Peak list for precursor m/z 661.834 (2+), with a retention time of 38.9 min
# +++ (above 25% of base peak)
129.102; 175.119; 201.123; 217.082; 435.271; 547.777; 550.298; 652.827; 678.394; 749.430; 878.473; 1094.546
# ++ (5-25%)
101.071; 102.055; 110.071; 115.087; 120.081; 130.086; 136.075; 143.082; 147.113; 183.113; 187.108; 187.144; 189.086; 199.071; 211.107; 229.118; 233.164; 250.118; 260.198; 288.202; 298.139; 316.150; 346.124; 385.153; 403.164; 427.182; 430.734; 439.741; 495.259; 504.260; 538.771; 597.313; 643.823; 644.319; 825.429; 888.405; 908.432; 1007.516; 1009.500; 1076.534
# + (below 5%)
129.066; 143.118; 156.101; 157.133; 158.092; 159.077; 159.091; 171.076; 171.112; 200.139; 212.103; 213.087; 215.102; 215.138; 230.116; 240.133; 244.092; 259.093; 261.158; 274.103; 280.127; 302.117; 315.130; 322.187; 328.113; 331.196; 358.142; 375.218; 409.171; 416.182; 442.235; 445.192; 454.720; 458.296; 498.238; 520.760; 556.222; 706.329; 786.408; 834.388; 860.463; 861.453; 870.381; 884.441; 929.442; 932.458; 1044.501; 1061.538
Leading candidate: EVSEEAKDFIR
Posterior probability: 0.99
Could also be: nothing close
Modified residues: none
Molecular formula: C57H91N15O21
Calculated monoisotopic mass: 1321.6514 Da
Explained intensity: 70%
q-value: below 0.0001
Observed mass: 1321.653 Da
Fragment ions:
175.119	y1
288.202	y2
435.271	y3
550.298	y4
678.394	y5
749.430	y6
375.218	y6^2
878.473	y7
439.741	y7^2
1007.516	y8
504.260	y8^2
1094.546	y9
547.777	y9^2
597.313	y10^2
229.118	b2
316.150	b3
445.192	b4
158.092	y1-NH3
860.463	y7-H2O
861.453	y7-NH3
430.734	y7-H2O^2
495.259	y8-H2O^2
1076.534	y9-H2O
538.771	y9-H2O^2
211.107	b2-H2O
298.139	b3-H2O
427.182	b4-H2O
556.222	b5-H2O
870.381	b8-H2O
102.055	a1
201.123	a2
652.827	precursor-H2O^2
187.108	internal VS
189.086	internal SE-CO
199.071	internal SE-H2O
200.139	internal AK
217.082	internal SE
233.164	internal FI-CO
259.093	internal EE
261.158	internal FI
328.113	internal SEE-H2O
346.124	internal SEE
120.081	imm F

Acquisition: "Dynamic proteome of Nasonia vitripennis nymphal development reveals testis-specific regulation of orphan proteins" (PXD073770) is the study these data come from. Origin (species): Nasonia vitripennis. Proteins were cut into peptides with trypsin. Instrument used: Q Exactive HF.